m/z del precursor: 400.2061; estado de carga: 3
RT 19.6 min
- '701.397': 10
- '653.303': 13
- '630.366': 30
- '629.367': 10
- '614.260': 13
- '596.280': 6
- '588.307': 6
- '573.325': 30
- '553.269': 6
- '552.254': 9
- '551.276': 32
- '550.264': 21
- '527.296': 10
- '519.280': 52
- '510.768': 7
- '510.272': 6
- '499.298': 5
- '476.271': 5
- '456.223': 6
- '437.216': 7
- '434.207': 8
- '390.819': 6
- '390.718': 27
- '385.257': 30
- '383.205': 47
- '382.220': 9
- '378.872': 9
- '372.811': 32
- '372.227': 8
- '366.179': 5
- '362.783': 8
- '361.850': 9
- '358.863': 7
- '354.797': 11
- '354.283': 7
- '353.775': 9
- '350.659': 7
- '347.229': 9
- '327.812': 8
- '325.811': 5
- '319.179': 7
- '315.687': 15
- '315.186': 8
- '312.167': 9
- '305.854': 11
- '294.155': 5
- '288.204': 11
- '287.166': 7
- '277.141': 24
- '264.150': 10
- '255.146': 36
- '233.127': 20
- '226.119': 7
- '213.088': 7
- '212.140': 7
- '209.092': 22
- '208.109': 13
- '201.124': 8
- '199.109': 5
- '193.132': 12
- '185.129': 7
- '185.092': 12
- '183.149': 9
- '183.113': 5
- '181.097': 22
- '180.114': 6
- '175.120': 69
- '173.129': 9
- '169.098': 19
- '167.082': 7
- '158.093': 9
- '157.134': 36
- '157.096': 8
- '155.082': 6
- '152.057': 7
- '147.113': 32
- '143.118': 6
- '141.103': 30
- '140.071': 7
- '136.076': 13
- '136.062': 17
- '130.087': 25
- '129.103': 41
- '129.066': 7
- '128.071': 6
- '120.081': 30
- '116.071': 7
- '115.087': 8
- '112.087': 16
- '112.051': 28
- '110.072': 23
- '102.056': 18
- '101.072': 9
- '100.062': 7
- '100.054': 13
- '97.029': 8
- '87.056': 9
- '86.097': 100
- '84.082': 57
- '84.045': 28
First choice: PSRPDM[Oxidation]NPIR, high, 99%
Chemical formula: C49H83N17O16S
Calculated mass: 1197.5924 Da
Intensity explained: 27%
Cleavages seen: 7 of 9
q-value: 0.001
Residues the ladder does not order: R3-D5
Annotated peaks:
imm L/I 86.097
imm N 87.056
imm R-NH3 112.087
a2 157.096
y1-NH3 158.093
b2-H2O 167.082
y1 175.120
b2 185.092
y3^2 193.132
b5^2 277.141
y2 288.204
b6^2 350.659
p-CH4SO^3 378.872
y3 385.257
int(SRPD) 456.223
y4 499.298
y9-CH4SO^2 519.280
y9^2 551.276
b5 553.269

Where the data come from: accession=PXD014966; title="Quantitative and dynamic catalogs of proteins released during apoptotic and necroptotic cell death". Sample source (organism): Homo sapiens. The study maps proteins released by human myeloid cells undergoing TNF-induced apoptosis or necroptosis using label-free proteomics in time-course experiments. These runs are total proteomes of cells treated with vehicle, a caspase inhibitor, or TNF plus a SMAC mimetic for 1 to 7 hours. Experimental condition: time: 3 h; method: label-free. Proteins were proteolysed with trypsin. Note that fragmentation was by HCD.